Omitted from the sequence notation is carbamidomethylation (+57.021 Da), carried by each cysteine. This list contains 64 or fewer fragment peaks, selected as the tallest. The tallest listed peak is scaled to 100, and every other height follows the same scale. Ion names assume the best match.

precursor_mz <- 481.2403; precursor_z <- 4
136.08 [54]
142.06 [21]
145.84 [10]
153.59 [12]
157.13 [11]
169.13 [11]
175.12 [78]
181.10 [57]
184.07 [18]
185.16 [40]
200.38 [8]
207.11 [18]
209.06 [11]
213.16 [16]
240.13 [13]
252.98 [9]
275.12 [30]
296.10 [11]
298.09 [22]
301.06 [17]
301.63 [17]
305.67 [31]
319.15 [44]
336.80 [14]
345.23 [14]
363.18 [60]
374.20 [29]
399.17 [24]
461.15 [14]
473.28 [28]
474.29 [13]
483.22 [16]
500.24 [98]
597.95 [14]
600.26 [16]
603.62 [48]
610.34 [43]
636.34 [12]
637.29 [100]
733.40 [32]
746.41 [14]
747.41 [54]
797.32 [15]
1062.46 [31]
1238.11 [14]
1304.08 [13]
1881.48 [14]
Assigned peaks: 175.12 y1 +R, 345.23 y3 +AV, 473.28 y4 +Q, 610.34 y5 +H, 305.67 y5(2+), 374.20 y6(2+) +H, 603.62 y15(3+)
Call: LCERPVASFDHHQAVR - very likely, 90%
Mods: only the fixed ones
Monoisotopic mass: 1920.9377 Da
Error: -2.9 ppm
Intensity explained: 21%
Cleavages seen: 6 of 15
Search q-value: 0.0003
Protein match: DNA mismatch repair protein MutS (mutS, A0A0K2GIR2)
Protein positions: 204-219
Organism: Nitrospira moscoviensis
Neutral mass: 1920.932 Da

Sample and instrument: The origin of the sample is Nitrospira moscoviensis. Sample conditions: run type: fraction series; strain: M-1; genome: NZ_CP011801.1; material: cells; medium: NOB mineral salts medium with nitrite; setting: membrane bioreactor, steady state; extract: soluble protein fraction, high pH reversed-phase fractionated; fraction: high pH fraction 4. Protein digestion was performed with trypsin. These spectra were measured on Q Exactive.